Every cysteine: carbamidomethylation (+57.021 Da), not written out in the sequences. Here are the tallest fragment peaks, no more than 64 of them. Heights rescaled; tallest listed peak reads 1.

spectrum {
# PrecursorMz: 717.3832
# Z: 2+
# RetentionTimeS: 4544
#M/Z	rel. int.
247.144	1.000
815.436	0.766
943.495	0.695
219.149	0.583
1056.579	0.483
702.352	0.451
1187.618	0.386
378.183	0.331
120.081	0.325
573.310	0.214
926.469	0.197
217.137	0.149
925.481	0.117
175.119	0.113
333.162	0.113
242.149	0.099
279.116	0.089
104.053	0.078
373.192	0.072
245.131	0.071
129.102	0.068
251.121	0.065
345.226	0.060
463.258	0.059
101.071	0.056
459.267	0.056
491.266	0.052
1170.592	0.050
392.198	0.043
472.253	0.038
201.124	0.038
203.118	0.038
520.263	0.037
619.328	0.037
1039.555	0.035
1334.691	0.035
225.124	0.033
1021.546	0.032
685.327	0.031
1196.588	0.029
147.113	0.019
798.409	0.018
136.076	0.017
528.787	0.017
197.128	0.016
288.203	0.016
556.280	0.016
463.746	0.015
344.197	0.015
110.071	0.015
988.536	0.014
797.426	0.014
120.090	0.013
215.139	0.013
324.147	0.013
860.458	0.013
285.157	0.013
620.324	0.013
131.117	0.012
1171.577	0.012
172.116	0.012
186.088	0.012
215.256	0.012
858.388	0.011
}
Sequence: VFMLQLENNGLR
Posterior probability: 0.99
Intensity explained: 91%
Measured neutral mass: 1432.752 Da
Annotated peaks: 175.119 = y1, 288.203 = y2, 345.226 = y3, 459.267 = y4, 573.310 = y5, 702.352 = y6, 815.436 = y7, 943.495 = y8, 472.253 = y8++, 1056.579 = y9, 1187.618 = y10, 1334.691 = y11, 247.144 = b2, 378.183 = b3, 491.266 = b4, 619.328 = b5, 556.280 = y5-NH3, 685.327 = y6-NH3, 797.426 = y7-H2O, 798.409 = y7-NH3, 925.481 = y8-H2O, 926.469 = y8-NH3, 1039.555 = y9-NH3, 1170.592 = y10-NH3, 219.149 = a2, 217.137 = int ML-CO, 242.149 = int LQ, 245.131 = int ML, 251.121 = int FM-CO, 279.116 = int FM, 285.157 = int NGL, 373.192 = int MLQ, 392.198 = int FML, 101.071 = imm Q, 104.053 = imm M, 120.081 = imm F

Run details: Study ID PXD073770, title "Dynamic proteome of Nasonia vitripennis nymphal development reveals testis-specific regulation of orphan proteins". The sample analysed here came from Nasonia vitripennis. Digest: trypsin. Instrument of acquisition: Q Exactive HF.